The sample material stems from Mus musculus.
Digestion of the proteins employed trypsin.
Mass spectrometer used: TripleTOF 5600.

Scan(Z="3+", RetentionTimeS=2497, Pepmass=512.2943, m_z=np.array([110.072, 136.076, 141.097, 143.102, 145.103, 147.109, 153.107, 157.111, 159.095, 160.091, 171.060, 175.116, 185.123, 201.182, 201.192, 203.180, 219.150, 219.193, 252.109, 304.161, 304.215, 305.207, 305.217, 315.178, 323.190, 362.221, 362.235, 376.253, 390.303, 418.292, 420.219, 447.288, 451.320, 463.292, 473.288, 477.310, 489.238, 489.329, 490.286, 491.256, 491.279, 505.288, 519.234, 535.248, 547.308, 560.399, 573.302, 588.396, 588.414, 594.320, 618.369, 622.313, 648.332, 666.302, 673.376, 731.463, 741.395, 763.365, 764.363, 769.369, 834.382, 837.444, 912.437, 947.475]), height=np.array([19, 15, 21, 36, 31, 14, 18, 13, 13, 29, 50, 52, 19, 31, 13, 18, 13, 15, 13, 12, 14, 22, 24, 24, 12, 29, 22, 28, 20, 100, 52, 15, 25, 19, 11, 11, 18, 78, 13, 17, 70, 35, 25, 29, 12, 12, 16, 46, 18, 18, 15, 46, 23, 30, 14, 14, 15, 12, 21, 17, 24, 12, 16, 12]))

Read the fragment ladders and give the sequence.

The precursor at m/z 512.2943 with charge 3+ has a neutral mass of 1533.861 Da.

y ladder as read from the C-terminus, with water plus a proton (19.018) as the base:
y1 175.116: +156.098 = R
y 420.219: +245.103 = perhaps M + N (order unknown)
y 535.248: +115.029 = D
y 648.332: +113.084 = L/I
y 763.365: +115.033 = D
y 834.382: +71.017 = A
y 947.475: +113.093 = L/I
Between the last y ion and the whole peptide (MH+): 587.39 = an unassigned stretch

With a proton (1.007) as the starting point, the b ladder from the N-terminus reads:
b1 418.292: +417.285 = L/I with the terminal +304.21
b2 489.329: +71.037 = A
b3 588.396: +99.067 = V

Reading, N- to C-terminus: (+304.21)-LAVLADLD[245.103]R (unresolved stretches are given as masses). L is written for L/I.

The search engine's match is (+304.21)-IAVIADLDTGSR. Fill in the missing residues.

TGS accounts for the 245.103 gap (calc. 245.101).
Total: 1533.867 Da calculated, 1533.861 Da from the precursor.

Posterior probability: 99%
Marked peaks: b1 418.292 | b2 489.329 | y4 420.219 | y1 175.116 | b3 588.396 | y5 535.248 | y3++ 160.091 | y8 834.382 | y6 648.332 | a1 390.303 | a3 560.399 | y9 947.475 | y7 763.365